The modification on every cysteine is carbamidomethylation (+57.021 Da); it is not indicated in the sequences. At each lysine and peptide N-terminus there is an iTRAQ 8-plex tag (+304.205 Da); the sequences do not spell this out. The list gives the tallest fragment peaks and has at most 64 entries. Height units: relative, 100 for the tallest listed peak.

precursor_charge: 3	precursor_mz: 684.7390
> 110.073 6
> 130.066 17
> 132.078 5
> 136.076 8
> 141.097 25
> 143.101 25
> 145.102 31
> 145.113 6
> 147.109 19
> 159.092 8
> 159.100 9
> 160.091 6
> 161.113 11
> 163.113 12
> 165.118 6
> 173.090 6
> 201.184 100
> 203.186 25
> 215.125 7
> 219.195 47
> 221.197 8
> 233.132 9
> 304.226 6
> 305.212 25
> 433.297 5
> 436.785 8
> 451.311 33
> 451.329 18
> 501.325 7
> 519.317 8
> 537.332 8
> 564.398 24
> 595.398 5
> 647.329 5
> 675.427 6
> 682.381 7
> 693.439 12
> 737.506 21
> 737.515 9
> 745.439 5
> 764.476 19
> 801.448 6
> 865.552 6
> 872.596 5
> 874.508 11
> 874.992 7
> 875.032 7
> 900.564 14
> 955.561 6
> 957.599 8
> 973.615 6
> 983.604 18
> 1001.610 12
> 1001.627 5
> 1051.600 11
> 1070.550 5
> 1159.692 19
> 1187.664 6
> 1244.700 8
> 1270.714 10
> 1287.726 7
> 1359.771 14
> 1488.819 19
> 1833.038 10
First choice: KYTWTAEIK [99%]
Calculated monoisotopic mass: 2051.2183 Da; Matched intensity: 31%; Backbone bonds with an ion: 7 of 8; Order taken from the database: W4-T5
Fragment matches: 136.076: immonium Y | 159.092: immonium W | 305.212: whole tag | 451.311: y1 | 501.325: b3^2 | 564.398: y2 | 675.427: y3-18 | 693.439: y3 | 737.515: b1 | 764.476: y4 | 801.448: b8^2 | 872.596: a2 | 900.564: b2 | 973.615: a3 | 983.604: b3-18 | 1001.627: b3 | 1051.600: y6 | 1270.714: b5-18 | 1359.771: b6 | 1488.819: b7

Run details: The sample material stems from Arachis hypogaea. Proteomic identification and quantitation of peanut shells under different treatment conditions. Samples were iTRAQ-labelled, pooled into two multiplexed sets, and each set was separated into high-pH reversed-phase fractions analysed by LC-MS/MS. Proteins were digested with trypsin. Mass spectrometer used: TripleTOF 5600.